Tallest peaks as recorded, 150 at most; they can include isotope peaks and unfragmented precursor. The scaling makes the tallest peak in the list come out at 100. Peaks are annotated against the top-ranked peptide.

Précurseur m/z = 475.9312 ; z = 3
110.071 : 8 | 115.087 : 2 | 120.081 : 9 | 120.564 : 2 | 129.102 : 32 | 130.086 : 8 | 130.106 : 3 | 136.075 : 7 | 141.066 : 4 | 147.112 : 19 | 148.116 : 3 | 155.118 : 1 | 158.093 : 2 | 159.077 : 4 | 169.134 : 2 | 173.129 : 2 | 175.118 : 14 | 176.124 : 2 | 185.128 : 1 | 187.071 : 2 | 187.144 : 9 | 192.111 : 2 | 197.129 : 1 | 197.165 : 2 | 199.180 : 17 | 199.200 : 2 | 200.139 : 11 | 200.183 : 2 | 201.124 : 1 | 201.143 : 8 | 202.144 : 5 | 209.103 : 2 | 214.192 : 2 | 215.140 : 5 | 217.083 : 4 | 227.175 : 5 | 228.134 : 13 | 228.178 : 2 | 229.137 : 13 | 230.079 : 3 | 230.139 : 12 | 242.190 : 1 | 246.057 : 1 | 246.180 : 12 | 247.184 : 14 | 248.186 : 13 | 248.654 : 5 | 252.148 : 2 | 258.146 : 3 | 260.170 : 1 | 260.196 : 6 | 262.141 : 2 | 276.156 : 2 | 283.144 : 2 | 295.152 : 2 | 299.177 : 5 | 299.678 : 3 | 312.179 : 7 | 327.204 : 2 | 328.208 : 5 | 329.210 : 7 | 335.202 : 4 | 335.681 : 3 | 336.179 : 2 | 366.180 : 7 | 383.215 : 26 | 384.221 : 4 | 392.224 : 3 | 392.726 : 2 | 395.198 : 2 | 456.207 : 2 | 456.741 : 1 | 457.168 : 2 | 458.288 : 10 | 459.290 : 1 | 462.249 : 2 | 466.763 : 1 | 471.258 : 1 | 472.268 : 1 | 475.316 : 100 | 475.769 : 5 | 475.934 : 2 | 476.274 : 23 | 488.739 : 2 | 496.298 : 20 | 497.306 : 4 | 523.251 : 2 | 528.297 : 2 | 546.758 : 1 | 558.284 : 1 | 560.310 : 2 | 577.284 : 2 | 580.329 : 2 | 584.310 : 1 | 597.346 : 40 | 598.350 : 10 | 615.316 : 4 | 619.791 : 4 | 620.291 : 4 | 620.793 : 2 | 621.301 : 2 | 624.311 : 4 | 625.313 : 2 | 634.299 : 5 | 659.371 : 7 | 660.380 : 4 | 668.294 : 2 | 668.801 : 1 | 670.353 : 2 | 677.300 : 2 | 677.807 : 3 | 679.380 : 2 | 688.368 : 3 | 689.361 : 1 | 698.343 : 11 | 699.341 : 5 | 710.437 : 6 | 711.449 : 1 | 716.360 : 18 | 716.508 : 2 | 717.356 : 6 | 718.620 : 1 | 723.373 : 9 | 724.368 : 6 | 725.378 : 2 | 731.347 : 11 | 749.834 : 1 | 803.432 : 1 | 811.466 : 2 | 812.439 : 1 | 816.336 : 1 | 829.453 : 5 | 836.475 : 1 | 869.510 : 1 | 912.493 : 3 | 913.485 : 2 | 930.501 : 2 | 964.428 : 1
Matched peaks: immonium H (110.071), y1-NH3 (158.093), y1 (175.118), y1 M+1 (176.124), y3 2+ (192.111), a2 (214.192), b2 (242.190), y4 2+ (248.654), y2-NH3 (295.152), y5 2+ (299.177), y5 2+ M+1 (299.678), y2 (312.179), y3 (383.215), y3 M+1 (384.221), b9-H2O 2+ (456.741), b4 (471.258), precursor 3+ (475.934), y4 (496.298), y4 M+1 (497.306), b5 (558.284), y5-NH3 (580.329), y5 (597.346), y5 M+1 (598.350), b6 (615.316), a7 (688.368), b7-H2O (698.343), b7-H2O M+1 (699.341), y6 (710.437), b7 (716.360), y7 (811.466), b8 (829.453), b9-H2O (912.493), b9 (930.501)
Hits: {"KINDSGTITLAHR": "99%"}
PTMs: none
Molecular formula: C60H104N20O20
Error: -1.3 ppm
Bond coverage: 10 of 12
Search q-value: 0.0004
Order taken from the database: K1-I2, N3-D4

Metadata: Proteins were digested with trypsin. Data were collected with HCD fragmentation on Orbitrap Exploris 480.